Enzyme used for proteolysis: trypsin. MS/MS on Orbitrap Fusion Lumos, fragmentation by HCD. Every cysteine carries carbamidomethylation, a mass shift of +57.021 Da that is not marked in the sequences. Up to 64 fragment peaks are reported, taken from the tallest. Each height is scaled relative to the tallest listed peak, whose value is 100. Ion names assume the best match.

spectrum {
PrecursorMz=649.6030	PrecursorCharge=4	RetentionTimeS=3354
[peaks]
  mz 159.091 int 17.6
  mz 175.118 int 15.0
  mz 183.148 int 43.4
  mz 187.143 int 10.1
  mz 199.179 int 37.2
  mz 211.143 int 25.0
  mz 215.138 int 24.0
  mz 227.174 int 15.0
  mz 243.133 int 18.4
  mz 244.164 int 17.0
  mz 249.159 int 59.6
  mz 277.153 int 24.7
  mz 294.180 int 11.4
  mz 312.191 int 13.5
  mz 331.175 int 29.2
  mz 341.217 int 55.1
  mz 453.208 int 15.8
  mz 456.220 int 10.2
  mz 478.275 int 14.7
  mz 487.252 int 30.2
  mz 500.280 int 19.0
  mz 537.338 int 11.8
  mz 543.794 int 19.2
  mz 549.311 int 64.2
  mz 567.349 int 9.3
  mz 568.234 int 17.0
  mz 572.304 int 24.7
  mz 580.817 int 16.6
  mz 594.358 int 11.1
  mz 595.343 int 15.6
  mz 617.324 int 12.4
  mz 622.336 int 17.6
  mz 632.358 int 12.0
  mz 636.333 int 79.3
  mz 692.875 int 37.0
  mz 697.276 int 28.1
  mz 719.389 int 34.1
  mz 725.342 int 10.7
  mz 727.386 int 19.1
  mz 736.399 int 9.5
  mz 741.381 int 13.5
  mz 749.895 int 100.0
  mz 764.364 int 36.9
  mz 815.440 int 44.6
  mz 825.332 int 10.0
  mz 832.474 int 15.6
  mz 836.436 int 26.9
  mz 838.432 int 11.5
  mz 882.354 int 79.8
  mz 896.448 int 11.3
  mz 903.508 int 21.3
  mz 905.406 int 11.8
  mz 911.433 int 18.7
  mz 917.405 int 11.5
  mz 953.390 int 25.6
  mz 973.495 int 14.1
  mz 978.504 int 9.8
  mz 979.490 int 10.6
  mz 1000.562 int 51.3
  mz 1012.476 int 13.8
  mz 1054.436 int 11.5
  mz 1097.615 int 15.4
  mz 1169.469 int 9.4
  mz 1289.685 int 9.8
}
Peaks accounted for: y3²⁺ +ILK 187.143 | y6 +GSD 632.358 | y7 +S 719.389 | y8 +L 832.474 | y9 +A 903.508 | y10 +P 1000.562 | y11 +P 1097.615 | y11²⁺ 549.311 | b7 836.436 | b8 +H 973.495 | b8²⁺ 487.252 | b9²⁺ +L 543.794 | b10²⁺ +G 572.304 | b11²⁺ +Q 636.333 | b12²⁺ +L 692.875 | b13²⁺ +N 749.895 | y8-NH3 815.440 | b13-NH3²⁺ 741.381 | b15-NH3²⁺ 838.432 | internal IL-CO 199.179 | internal IL 227.174
First choice: RALANFYHLGQLNPPALSGSDILK
Posterior probability: 0.99
Elemental formula: C118H187N33O33
Mass error: -5.4 ppm
Bonds covered: 13 of 23
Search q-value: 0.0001
Order not shown by the fragments: R1-Y7, G19-D21, I22-K24